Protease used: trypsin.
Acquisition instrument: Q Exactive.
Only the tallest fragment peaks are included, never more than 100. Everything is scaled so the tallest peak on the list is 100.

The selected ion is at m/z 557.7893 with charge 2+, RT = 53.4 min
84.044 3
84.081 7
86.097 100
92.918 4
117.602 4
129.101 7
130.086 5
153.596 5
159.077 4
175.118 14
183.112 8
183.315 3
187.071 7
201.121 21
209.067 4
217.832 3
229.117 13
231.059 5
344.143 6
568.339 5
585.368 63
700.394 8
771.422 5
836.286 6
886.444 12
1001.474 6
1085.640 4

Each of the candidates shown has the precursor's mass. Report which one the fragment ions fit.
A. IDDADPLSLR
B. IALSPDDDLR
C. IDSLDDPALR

A
Looking at matched b and y ions, we get 6 for A, 2 for B and 3 for C.

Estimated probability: 0.99
Marked peaks:
175.118  y1
585.368  y5
700.394  y6
1001.474  y9
229.117  b2
344.143  b3
568.339  y5-NH3
201.121  a2
159.077  internal-DA-CO
187.071  internal-DA
231.059  internal-DD
86.097  immonium L/I